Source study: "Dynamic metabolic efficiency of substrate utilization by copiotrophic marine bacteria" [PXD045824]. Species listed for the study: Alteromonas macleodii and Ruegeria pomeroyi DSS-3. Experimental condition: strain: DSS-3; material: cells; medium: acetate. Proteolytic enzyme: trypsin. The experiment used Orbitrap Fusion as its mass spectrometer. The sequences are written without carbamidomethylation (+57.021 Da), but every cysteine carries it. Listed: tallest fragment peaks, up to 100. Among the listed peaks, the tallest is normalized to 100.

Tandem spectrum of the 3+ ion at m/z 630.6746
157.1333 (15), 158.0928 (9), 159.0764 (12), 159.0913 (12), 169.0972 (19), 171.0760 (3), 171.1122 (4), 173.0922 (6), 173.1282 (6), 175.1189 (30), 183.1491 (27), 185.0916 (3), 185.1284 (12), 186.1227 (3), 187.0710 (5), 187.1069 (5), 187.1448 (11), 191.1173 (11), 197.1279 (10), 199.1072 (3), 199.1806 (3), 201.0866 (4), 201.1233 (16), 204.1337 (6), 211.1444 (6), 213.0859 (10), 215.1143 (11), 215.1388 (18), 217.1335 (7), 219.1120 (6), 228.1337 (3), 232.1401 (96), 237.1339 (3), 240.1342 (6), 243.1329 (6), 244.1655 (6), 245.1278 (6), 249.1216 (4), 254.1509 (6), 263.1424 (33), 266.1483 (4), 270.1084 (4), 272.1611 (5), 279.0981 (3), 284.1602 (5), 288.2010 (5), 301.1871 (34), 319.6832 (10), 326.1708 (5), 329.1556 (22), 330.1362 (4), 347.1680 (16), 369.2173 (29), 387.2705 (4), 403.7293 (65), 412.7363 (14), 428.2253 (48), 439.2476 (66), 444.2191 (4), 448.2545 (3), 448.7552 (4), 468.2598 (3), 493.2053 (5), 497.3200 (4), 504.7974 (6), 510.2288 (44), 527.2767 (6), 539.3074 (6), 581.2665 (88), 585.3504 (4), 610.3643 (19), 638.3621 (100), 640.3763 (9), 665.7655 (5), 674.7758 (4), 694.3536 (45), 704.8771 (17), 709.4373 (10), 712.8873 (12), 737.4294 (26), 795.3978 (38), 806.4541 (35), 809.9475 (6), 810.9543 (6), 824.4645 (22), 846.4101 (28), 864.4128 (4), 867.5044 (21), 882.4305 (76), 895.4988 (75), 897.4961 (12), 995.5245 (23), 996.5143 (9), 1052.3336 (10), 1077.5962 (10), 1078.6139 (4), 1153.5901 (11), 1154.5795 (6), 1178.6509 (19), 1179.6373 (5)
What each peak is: 175.1189 = y1+; 232.1401 = y2+; 347.1680 = y3+; 510.2288 = y4+; 581.2665 = y5+; 694.3536 = y6+; 795.3978 = y7+; 882.4305 = y8+; 995.5245 = y9+; 1153.5901 = y11+; 329.1556 = b3+; 428.2253 = b4+; 263.1424 = b5++; 638.3621 = b6+; 319.6832 = b6++; 737.4294 = b7+; 369.2173 = b7++; 824.4645 = b8+; 412.7363 = b8++; 895.4988 = b9+; 448.2545 = b9++; 504.7974 = b10++; 158.0928 = y1-NH3+; 215.1143 = y2-NH3+; 330.1362 = y3-NH3+; 493.2053 = y4-NH3+; 864.4128 = y8-H2O+; 806.4541 = b8-H2O+; 403.7293 = b8-H2O++; 439.2476 = b9-H2O++; 1077.5962 = b11-H2O+; 539.3074 = b11-H2O++; 1178.6509 = b12-H2O+; 1179.6373 = b12-NH3+; 610.3643 = a6+; 709.4373 = a7+; 867.5044 = a9+; 157.1333 = int. AL-CO; 159.0764 = int. SA; 169.0972 = int. VS-H2O; 173.1282 = int. LS-CO; 183.1491 = int. PI-CO; 185.1284 = int. AL; 187.1069 = int. VS; 187.1448 = int. TL-CO; 197.1279 = int. VP; 201.1233 = int. LS; 211.1444 = int. PI; 215.1388 = int. TL; 254.1509 = int. SAL-H2O; 272.1611 = int. SAL; 279.0981 = int. YD; 448.7552 = b9++ isotope
Assignment: RGDVPIVSALSTLAYDGR
ID confidence: near certain, 99%
Mods: none
Formula: C82H136N24O27
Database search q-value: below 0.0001
Observed mass: 1889.002 Da
Order not fixed by the main ion series: R1-D3